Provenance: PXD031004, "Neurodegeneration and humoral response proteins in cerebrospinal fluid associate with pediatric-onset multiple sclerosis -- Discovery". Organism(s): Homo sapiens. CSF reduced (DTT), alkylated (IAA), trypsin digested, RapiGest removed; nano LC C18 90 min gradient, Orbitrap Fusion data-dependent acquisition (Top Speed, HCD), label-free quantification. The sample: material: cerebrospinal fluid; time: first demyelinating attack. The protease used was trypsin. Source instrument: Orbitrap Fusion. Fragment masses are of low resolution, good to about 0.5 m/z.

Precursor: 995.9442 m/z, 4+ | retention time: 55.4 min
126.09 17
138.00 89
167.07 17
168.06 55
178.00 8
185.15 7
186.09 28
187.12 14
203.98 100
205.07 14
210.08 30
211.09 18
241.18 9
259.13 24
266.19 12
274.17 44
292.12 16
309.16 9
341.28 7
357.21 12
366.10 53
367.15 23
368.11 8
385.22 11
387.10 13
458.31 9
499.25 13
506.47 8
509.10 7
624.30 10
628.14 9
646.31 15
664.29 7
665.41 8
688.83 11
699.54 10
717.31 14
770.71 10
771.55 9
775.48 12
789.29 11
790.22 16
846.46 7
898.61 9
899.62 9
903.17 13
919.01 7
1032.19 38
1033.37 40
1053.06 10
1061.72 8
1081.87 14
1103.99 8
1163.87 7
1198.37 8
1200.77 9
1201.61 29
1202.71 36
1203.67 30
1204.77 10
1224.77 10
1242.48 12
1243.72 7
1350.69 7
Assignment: EEEEEEEEEAEAGEEAVPEEEGPTVVLNPHPSLGYK 0.90
Modified residues: none
Elemental formula: C169H254N40O71
From protein: Chromogranin-A (CHGA, P10645)
Residues the ladder does not order: E9-A16, P18-E19, G22-V25, V26-N28, P29-H30, P31-K36
Fragment annotation:
126.09 17 unknown
138.00 89 unknown
167.07 17 unknown
168.06 55 unknown
178.00 8 unknown
185.15 7 unknown
186.09 28 unknown
187.12 14 unknown
203.98 100 unknown
205.07 14 unknown
210.08 30 unknown
211.09 18 unknown
241.18 9 unknown
259.13 24 b2
266.19 12 unknown
274.17 44 unknown
292.12 16 y2-H2O
309.16 9 unknown
341.28 7 unknown
357.21 12 unknown
366.10 53 unknown
367.15 23 unknown
368.11 8 unknown
385.22 11 unknown
387.10 13 unknown
458.31 9 unknown
499.25 13 b4-H2O
506.47 8 unknown
509.10 7 unknown
624.30 10 unknown
628.14 9 b5-H2O
646.31 15 b5
664.29 7 y6
665.41 8 unknown
688.83 11 unknown
699.54 10 unknown
717.31 14 unknown
770.71 10 unknown
771.55 9 unknown
775.48 12 b6
789.29 11 unknown
790.22 16 y15^2+
846.46 7 unknown
898.61 9 y8
899.62 9 unknown
903.17 13 unknown
919.01 7 y17^2+
1032.19 38 y19^2+
1033.37 40 b8
1053.06 10 unknown
1061.72 8 unknown
1081.87 14 y20^2+
1103.99 8 unknown
1163.87 7 unknown
1198.37 8 unknown
1200.77 9 unknown
1201.61 29 unknown
1202.71 36 unknown
1203.67 30 unknown
1204.77 10 unknown
1224.77 10 y11
1242.48 12 unknown
1243.72 7 unknown
1350.69 7 unknown